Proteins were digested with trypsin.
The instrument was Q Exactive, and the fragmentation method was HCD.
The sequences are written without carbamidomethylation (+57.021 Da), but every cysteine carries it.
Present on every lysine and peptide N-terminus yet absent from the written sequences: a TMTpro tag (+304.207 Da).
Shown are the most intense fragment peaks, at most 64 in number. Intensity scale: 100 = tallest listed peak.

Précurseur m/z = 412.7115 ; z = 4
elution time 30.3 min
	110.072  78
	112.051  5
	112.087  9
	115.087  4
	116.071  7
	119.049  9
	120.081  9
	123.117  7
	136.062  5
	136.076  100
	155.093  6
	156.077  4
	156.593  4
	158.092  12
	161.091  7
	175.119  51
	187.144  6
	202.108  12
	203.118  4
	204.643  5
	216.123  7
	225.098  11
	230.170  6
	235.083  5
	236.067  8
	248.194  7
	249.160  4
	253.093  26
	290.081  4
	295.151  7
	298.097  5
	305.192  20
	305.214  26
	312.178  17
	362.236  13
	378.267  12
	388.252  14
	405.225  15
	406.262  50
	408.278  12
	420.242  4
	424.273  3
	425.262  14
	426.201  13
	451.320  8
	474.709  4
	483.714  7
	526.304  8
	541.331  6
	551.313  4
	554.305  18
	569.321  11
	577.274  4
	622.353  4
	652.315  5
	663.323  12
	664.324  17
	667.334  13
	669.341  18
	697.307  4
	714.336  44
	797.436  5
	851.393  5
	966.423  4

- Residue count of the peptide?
  10 residues long.

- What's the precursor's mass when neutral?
  Computed: 1646.817 Da. Method: (m/z − 1.00728) × 4.

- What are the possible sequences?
  #1 TYLN[Deamidated]HCELHR: 99%

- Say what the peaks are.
  y1: 175.119
y2: 312.178
y2^2+: 156.593
y3: 425.262
y4: 554.305
y5: 714.336
y6: 851.393
y6^2+: 426.201
y7: 966.423
y7^2+: 483.714
b1: 406.262
b2: 569.321
b4: 797.436
y1-17: 158.092
y2-17: 295.151
y5-17: 697.307
y7-18^2+: 474.709
b2-18: 551.313
a1: 378.267
a2: 541.331
internal N[Deamidated]H-28: 225.098
internal N[Deamidated]H: 253.093
internal CE: 290.081
internal HC: 298.097
immonium H: 110.072
immonium R-17: 112.087
immonium Y: 136.076
cleaved tag: 305.214

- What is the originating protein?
  Follistatin-related protein 1 (FSTL1, Q12841), residues 72 to 81.